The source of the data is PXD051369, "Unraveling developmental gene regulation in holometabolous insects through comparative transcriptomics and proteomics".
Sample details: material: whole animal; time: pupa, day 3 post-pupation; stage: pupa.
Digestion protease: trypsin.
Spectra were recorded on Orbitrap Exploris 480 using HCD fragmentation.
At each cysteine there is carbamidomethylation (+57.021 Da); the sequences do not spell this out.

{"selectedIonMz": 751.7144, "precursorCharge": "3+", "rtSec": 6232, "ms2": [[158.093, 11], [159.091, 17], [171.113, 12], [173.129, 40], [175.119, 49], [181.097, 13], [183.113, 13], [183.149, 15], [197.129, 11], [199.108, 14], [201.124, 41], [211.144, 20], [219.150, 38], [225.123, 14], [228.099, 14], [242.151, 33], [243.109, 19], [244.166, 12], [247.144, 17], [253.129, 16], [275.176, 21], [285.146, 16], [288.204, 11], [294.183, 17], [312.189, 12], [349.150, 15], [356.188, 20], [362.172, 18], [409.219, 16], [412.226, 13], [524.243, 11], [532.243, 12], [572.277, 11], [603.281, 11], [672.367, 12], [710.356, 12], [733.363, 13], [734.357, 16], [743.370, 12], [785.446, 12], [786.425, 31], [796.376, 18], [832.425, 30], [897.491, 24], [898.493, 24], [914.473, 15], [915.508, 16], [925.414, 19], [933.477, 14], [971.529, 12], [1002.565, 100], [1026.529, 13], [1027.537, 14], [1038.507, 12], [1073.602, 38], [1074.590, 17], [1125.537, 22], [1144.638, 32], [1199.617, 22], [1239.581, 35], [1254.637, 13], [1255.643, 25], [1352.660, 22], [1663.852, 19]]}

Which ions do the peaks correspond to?
- y1+, 175.12
- y3+, 409.22
- y4+, 572.28
- y6+, 796.38
- y7+, 925.41
- y8+, 1038.51
- y9+, 1125.54
- y10+, 1239.58
- y11+, 1352.66
- y12++, 733.36
- y14+, 1663.85
- y14++, 832.43
- b2+, 242.15
- b3+, 356.19
- y1-NH3+, 158.09
- b2-NH3+, 225.12
- int NAY, 349.15
- int YPT, 362.17

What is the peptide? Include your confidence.
LQNAYPTLLNSLESHYSFR (confidence 99%)

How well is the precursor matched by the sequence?
Computed m/z 751.7148, giving -0.5 ppm error.